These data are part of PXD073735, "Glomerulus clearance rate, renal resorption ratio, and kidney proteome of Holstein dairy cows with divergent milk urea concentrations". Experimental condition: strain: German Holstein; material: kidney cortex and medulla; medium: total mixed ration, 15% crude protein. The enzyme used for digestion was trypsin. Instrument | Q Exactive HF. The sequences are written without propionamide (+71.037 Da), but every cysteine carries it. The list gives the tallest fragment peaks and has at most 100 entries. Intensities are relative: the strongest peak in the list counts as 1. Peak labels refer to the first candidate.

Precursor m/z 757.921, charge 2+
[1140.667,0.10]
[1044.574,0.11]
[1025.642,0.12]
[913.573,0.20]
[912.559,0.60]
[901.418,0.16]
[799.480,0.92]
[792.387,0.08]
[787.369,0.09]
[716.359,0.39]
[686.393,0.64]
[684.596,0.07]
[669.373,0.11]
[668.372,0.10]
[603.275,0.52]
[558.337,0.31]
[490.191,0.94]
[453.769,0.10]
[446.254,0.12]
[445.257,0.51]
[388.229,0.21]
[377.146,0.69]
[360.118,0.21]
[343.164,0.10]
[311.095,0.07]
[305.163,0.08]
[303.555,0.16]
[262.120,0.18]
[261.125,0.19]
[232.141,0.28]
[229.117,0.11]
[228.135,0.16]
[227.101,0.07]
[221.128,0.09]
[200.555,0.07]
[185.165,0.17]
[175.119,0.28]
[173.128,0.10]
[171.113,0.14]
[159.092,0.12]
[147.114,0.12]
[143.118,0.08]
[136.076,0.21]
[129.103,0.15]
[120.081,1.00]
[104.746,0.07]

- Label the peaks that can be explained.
  175.119 -> y1 +R, 232.141 -> y2 +G, 388.229 -> y4 +GV, 445.257 -> y5 +G, 558.337 -> y6 +L, 686.393 -> y7 +Q, 799.480 -> y8 +L, 912.559 -> y9 +L, 1025.642 -> y10 +L, 1140.667 -> y11 +D, 261.125 -> b2 +[+42.0106]-AF, 490.191 -> b4 +ND, 603.275 -> b5 +L, 716.359 -> b6 +L, 669.373 -> y7-NH3, 143.118 -> internal LG-CO, 171.113 -> internal LG, 228.135 -> internal LGG, 229.117 -> internal DL, 262.120 -> internal FN, 377.146 -> internal FND, 120.081 -> immonium F

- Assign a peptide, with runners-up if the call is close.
  [+42.0106]-AFNDLLLQLGGVGR, 98%

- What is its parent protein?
  Solute carrier family 22 member 6 (SLC22A6, Q864Z3), residues 2 to 15 (not unique: other genes encoding it, 1).

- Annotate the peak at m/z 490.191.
  It is b4 at m/z 490.191: the first 4 residues (AFND), charge 1+.

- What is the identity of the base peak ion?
  The ion immonium F accounts for m/z 120.081: the immonium ion of phenylalanine.